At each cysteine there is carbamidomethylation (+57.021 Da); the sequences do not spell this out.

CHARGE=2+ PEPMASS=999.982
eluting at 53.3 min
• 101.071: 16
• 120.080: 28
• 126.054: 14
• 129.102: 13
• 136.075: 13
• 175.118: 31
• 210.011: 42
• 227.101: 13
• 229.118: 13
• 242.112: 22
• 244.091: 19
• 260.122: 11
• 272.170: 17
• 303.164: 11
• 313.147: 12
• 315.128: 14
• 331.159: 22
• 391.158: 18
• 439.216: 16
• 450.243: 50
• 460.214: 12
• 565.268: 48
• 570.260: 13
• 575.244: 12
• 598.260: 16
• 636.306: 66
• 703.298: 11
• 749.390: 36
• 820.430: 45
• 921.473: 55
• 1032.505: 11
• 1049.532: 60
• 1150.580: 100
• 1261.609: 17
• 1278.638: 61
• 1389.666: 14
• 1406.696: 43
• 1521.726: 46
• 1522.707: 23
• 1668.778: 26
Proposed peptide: TTGAFDQQTQTALADFQR
Reliability: 99%
Competing matches: none
Modified residues: none
Monoisotopic mass: 1997.9443 Da
Share of listed intensity explained: 81%
Bonds covered: 14 of 17
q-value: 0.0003
Measured neutral mass: 1997.949 Da
Order not shown by the fragments: T1-G3, F16-Q17
Annotated peaks: 101.07 = imm Q; 120.08 = imm F; 175.12 = y1; 242.11 = b3-H2O; 244.09 = int(DQ); 260.12 = b3; 303.16 = a4; 313.15 = b4-H2O; 331.16 = b4; 391.16 = int(FDQ); 450.24 = y3; 460.21 = b5-H2O; 565.27 = y4; 575.24 = b6-H2O; 636.31 = y5; 703.30 = b7-H2O; 749.39 = y6; 820.43 = y7; 921.47 = y8; 1032.51 = y9-NH3; 1049.53 = y9; 1150.58 = y10; 1261.61 = y11-NH3; 1278.64 = y11; 1389.67 = y12-NH3; 1406.70 = y12; 1521.73 = y13; 1668.78 = y14

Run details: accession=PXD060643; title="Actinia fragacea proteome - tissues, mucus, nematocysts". The biological source of the sample is Actinia fragacea. Enzymatic digestion was performed using trypsin. The measurements were made on Q Exactive HF.